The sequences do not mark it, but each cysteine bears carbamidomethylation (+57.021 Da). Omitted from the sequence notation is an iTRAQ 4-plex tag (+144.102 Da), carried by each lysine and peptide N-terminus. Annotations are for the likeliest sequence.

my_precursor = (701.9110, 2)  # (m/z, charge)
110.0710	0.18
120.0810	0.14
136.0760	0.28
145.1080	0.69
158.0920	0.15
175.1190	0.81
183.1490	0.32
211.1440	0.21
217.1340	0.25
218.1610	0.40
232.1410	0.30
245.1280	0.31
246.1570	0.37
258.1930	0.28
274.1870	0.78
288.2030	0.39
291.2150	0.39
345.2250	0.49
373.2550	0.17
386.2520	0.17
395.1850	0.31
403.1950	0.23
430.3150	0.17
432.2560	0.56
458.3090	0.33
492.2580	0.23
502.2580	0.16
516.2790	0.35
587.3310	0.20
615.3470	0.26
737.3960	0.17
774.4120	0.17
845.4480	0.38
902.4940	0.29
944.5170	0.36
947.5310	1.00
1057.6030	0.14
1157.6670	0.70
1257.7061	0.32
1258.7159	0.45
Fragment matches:
175.12 → y1 +R
232.14 → y2 +G
737.40 → y6
947.53 → y8 +PI
1157.67 → y10 +PI
246.16 → b1 +T
158.09 → y1-NH3
218.16 → a1
136.08 → immonium Y
145.11 → tag ion
Likeliest peptide: TPIPILTYQGR (probable)
PTMs: only the fixed ones; Elemental formula: C62[13C]3H107N16[15N]O17; Calculated monoisotopic mass: 1401.8102 Da; Precursor mass error: -2.0 ppm; Bond coverage: 5 of 10; Organism: Mus musculus; Measured neutral mass: 1401.807 Da; Stretches of unproven order: P2-I3, P4-I5, L6-Q9
Probably co-isolated: SLIVAGLGDGSIR, charge 2, m/z 701.41; its peaks: y2 288.20, b2 345.23, y4 432.26, b3 458.31, y8 774.41, y9 845.45, y10 944.52, y11 1057.60

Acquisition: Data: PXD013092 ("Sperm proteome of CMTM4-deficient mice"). Species sampled: Mus musculus. Sample conditions: material: sperm; itraq mix: Cmtm4 knockout and wild type. For digestion, trypsin was used. Instrument: Q Exactive.